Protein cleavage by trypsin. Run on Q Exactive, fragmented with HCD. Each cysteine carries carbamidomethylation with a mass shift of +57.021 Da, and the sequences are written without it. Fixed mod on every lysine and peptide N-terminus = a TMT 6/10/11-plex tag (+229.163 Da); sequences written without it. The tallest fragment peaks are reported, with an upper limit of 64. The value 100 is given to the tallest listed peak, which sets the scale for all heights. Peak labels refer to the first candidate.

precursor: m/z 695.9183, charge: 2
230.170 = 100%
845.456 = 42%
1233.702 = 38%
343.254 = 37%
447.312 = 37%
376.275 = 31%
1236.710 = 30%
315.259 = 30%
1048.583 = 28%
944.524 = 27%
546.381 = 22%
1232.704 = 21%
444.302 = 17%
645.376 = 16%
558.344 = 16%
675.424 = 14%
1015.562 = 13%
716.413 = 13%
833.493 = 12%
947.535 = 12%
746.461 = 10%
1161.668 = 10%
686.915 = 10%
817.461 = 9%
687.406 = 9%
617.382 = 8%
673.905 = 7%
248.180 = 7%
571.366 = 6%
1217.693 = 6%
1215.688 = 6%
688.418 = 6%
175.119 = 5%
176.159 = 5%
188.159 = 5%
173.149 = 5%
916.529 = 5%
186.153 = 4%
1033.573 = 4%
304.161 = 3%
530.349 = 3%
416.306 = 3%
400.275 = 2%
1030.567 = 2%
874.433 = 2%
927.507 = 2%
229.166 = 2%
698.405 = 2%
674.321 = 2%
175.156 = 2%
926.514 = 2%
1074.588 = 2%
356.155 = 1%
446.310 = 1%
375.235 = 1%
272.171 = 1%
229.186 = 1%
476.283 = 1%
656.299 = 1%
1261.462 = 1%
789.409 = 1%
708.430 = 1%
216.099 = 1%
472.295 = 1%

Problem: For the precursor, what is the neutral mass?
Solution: Mass (neutral) 1389.822 Da, computed as (m/z − 1.00728) × 2.

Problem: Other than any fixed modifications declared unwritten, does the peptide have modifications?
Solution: Modifications to report: none.

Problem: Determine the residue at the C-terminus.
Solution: Lysine (K).

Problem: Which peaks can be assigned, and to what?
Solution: {"216.10": "int(TN)", "230.17": "intact tag", "315.26": "a_1", "343.25": "b_1", "376.28": "y_1", "416.31": "a_2", "444.30": "b_2", "447.31": "y_2", "530.35": "a_3", "546.38": "y_3", "558.34": "b_3", "617.38": "a_4", "645.38": "b_4", "675.42": "y_4", "686.92": "prec-H2O++", "687.41": "prec-NH3++", "688.42": "a_5", "698.41": "b_5-H2O", "716.41": "b_5", "746.46": "y_5", "817.46": "a_6", "833.49": "y_6", "845.46": "b_6", "916.53": "a_7", "926.51": "b_7-H2O", "944.52": "b_7", "947.54": "y_7", "1015.56": "b_8", "1030.57": "y_8-H2O", "1048.58": "y_8"}

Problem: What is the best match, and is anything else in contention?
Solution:
1) LTNSAEVAK	almost certain, 99%

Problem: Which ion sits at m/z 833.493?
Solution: That peak, m/z 833.493, is y_6: the last 6 residues (SAEVAK), charge 1+.

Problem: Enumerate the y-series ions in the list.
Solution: y1, y2, y3, y4, y5, y6, y7 and y8.

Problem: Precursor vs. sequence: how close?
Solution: Against the calculated m/z of 695.9189, the error is -0.9 ppm.

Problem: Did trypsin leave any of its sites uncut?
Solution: It has none.